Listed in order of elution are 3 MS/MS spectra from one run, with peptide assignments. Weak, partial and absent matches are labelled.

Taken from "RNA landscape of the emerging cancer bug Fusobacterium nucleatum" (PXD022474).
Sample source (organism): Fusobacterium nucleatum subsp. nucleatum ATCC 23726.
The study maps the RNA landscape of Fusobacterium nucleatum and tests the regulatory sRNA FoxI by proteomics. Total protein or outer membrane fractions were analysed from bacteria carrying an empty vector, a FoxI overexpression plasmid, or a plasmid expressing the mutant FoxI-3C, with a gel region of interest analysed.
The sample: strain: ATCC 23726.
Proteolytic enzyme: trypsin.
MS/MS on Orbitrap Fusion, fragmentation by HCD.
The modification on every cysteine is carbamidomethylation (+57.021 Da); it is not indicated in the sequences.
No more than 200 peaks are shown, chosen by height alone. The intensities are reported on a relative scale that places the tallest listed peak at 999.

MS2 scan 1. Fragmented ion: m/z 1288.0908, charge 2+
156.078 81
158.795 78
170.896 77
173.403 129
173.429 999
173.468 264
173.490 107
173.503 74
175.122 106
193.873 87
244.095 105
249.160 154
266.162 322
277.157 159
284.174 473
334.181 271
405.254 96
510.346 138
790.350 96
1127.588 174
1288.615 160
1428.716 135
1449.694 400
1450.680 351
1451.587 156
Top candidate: LYGVNEN[+0.9840]EYSNDKEM[+15.9949]FDLIHK (0.20) / LYGVN[+0.9840]ENEYSNDKEM[+15.9949]FDLIHK (0.20) / LYGVNENEYSN[+0.9840]DKEM[+15.9949]FDLIHK (0.15) / LYGVNENEYSNDKEM[+15.9949]FDLIHK via the M+1 peak (0.05)
Deamidation and a 13C precursor both add about 1 Da.
Fragment matches (top candidate): a2 249.160 | y2-H2O 266.162 | b2 277.157 | y2 284.174 | b3 334.181 | y4 510.346 | y12-CH4SO 1428.716

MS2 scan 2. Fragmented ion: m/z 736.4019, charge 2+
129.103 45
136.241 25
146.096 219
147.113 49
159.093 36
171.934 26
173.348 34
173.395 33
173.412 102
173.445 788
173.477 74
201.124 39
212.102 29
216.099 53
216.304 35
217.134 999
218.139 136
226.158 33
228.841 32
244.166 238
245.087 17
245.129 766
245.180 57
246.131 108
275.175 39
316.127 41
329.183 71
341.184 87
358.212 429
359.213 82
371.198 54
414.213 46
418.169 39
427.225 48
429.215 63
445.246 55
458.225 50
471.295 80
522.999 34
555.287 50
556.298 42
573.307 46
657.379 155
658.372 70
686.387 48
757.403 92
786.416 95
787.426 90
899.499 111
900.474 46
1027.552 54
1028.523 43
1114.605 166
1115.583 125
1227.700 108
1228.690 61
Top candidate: [+26.0157]-AFLSQIEWLNPK (0.85)
Fragment matches: y1-H2O 129.103 | y1 147.113 | immonium W 159.093 | int(LS) 201.124 | int(NP) 212.102 | int(SQ) 216.099 | a2 217.134 | a2 13C 218.139 | y2 244.166 | b2 245.129 | b2 13C 246.131 | int(EW) 316.127 | int(LSQ) 329.183 | y3-NH3 341.184 | b3 358.212 | b3 13C 359.213 | int(WLN) 414.213 | int(IEW) 429.215 | b4 445.246 | int(SQIE) 458.225 | y4 471.295 | b5-H2O 555.287 | b5 573.307 | y5 657.379 | b6 686.387 | y6 786.416 | y6 13C 787.426 | y7 899.499 | y8 1027.552 | b9 1114.605 | y10 1227.700

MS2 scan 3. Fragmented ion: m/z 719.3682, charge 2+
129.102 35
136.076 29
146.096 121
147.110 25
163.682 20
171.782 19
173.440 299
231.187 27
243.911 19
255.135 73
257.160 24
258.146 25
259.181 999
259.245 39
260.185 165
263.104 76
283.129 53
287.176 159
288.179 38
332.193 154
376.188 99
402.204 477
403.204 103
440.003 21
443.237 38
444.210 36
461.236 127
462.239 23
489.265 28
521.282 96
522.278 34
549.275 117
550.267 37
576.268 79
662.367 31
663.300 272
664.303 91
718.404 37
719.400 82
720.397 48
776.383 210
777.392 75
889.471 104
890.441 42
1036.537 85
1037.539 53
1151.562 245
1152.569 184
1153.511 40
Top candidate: [+26.0157]-FIDFLISDEGQK (0.85)
Fragment matches: y1-H2O 129.102 | a1 146.096 | y1 147.110 | y2-NH3 258.146 | a2 259.181 | a2 13C 260.185 | int(DF) 263.104 | b2 287.176 | b2 13C 288.179 | y3 332.193 | int(IDF) 376.188 | b3 402.204 | b3 13C 403.204 | y4-NH3 444.210 | y4 461.236 | y4 13C 462.239 | a4 521.282 | b4 549.275 | y5 576.268 | b5 662.367 | y6 663.300 | y6 13C 664.303 | y7 776.383 | y7 13C 777.392 | y8 889.471 | y9 1036.537 | y9 13C 1037.539 | y10 1151.562 | y10 13C 1152.569